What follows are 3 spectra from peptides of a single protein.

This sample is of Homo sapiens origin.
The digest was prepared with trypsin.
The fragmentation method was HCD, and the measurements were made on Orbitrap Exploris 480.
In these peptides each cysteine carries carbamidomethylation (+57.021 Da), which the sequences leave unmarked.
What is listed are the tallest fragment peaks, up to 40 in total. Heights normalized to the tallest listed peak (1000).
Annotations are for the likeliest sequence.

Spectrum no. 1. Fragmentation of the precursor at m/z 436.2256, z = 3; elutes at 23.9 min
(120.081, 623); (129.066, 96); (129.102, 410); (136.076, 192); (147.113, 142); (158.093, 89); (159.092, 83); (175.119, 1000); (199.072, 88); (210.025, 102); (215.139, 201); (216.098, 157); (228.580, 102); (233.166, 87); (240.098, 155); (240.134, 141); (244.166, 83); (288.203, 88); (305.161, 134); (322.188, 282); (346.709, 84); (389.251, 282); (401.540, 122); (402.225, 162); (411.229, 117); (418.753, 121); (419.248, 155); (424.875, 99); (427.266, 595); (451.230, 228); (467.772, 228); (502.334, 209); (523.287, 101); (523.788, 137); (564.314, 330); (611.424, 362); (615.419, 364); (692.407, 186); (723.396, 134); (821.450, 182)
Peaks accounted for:
  175.12 y1+
  322.19 y2+
  451.23 y3+
  564.31 y4+
  692.41 y5+
  346.71 y5++
  821.45 y6+
  411.23 y6++
  467.77 y7++
  158.09 y1-NH3+
  305.16 y2-NH3+
  402.23 y6-H2O++
  523.29 y8-H2O++
  216.10 a2+
  120.08 imm F
Ranked matches:
  NEEIEKLEFR [0.99]

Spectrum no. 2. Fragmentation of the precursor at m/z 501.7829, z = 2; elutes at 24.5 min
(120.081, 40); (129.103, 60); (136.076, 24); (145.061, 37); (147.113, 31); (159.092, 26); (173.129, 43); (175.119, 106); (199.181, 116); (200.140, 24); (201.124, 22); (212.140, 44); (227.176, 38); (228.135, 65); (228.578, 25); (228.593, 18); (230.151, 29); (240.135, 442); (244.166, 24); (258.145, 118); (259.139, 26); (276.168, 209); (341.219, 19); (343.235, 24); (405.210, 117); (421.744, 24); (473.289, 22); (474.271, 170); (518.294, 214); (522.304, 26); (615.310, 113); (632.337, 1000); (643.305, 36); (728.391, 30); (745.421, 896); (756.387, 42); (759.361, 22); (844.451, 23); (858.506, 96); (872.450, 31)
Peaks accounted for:
  175.12 y1+
  276.17 y2+
  405.21 y3+
  518.29 y4+
  632.34 y5+
  745.42 y6+
  858.51 y7+
  145.06 b2+
  258.15 b3+
  259.14 y2-NH3+
  615.31 y5-NH3+
  728.39 y6-NH3+
  240.14 b3-H2O+
  230.15 a3+
  173.13 int(SI-CO)
  199.18 int(II-CO)
  200.14 int(IN-CO)
  201.12 int(SI)
  227.18 int(II)
  228.14 int(IN)
  341.22 int(IIN)
Ranked matches:
  GSIINLETR [0.99]

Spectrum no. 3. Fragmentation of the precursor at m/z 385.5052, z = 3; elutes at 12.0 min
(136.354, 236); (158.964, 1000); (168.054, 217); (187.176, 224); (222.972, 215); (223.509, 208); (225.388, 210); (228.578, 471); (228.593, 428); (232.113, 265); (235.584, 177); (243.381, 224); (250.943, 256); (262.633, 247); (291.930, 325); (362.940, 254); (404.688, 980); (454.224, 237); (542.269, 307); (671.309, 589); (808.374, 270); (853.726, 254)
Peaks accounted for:
  542.27 y4+
  671.31 y5+
  808.37 y6+
  404.69 y6++
  454.22 y7++
  262.63 y4-H2O++
Ranked matches:
  SCVHEEHTR [0.99]

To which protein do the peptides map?
A-kinase anchor protein 9 (AKAP9, Q99996).